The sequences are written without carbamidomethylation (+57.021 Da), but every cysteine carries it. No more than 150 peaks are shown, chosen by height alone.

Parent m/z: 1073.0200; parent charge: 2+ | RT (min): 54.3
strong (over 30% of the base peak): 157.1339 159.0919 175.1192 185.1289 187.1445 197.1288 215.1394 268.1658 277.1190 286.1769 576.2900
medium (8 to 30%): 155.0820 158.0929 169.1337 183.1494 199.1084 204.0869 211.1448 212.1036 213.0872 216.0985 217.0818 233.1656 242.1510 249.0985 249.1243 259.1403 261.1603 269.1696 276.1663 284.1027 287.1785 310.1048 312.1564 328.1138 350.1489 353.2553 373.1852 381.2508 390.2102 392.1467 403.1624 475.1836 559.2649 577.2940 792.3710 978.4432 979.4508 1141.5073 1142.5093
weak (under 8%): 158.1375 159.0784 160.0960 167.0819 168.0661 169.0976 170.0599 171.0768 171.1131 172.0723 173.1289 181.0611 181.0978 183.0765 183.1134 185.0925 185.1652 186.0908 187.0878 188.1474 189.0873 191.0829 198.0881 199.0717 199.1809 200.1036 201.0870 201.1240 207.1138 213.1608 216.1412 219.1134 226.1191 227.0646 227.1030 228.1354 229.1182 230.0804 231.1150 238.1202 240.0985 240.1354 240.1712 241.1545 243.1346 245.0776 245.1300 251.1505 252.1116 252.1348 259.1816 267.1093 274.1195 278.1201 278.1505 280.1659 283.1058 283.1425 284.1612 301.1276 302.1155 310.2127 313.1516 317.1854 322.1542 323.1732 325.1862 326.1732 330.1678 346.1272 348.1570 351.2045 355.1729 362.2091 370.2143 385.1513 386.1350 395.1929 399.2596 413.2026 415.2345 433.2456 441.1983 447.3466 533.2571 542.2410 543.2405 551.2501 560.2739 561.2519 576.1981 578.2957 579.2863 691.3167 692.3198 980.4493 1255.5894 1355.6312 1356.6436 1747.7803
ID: AITIFEDTIYWTDWNTR - 99%
Modifications: none
Chemical formula: C100H141N23O30
Error: +1.9 ppm
Share of listed intensity explained: 69%
Cleavages seen: 12 of 16
From protein: Low-density lipoprotein receptor-related protein 2 (LRP2, P98164)
Species: Homo sapiens
Order taken from the database: A1-I2, F5-D7, T8-I9
Annotation:
- 175.1192: y1
- 276.1663: y2
- 390.2102: y3
- 576.2900: y4
- 691.3167: y5
- 792.3710: y6
- 978.4432: y7
- 1141.5073: y8
- 1355.6312: y10
- 185.1289: b2
- 286.1769: b3
- 399.2596: b4
- 158.0929: y1-NH3
- 259.1403: y2-NH3
- 373.1852: y3-NH3
- 559.2649: y4-NH3
- 268.1658: b3-H2O
- 381.2508: b4-H2O
- 157.1339: a2
- 187.1445: internal IT-CO
- 189.0873: internal DT-CO
- 197.1288: internal IT-H2O
- 198.0881: internal NT-H2O
- 199.0717: internal DT-H2O
- 215.1394: internal IT
- 216.0985: internal NT
- 217.0818: internal DT
- 227.0646: internal ED-H2O
- 233.1656: internal IF-CO
- 245.0776: internal ED
- 249.1243: internal FE-CO
- 261.1603: internal IF
- 274.1195: internal DW-CO
- 277.1190: internal FE
- 301.1276: internal WN
- 302.1155: internal DW
- 312.1564: internal DTI-H2O
- 322.1542: internal YW-CO
- 328.1138: internal EDT-H2O
- 330.1678: internal DTI
- 346.1272: internal EDT
- 350.1489: internal YW
- 362.2091: internal TIF
- 385.1513: internal WTD-H2O
- 392.1467: internal FED
- 403.1624: internal WTD
- 159.0919: W immonium
- 158.1375: a2 13C
- 160.0960: W immonium 13C
- 188.1474: internal IT-CO 13C
- 216.1412: internal IT 13C
- 269.1696: b3-H2O 13C
- 278.1201: internal FE 13C
- 287.1785: b3 13C
- 577.2940: y4 13C
- 578.2957: y4 13C2
- 692.3198: y5 13C
- 979.4508: y7 13C
- 980.4493: y7 13C2
- 1142.5093: y8 13C

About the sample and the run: The sample analysed here came from Homo sapiens. Fragmentation used: HCD.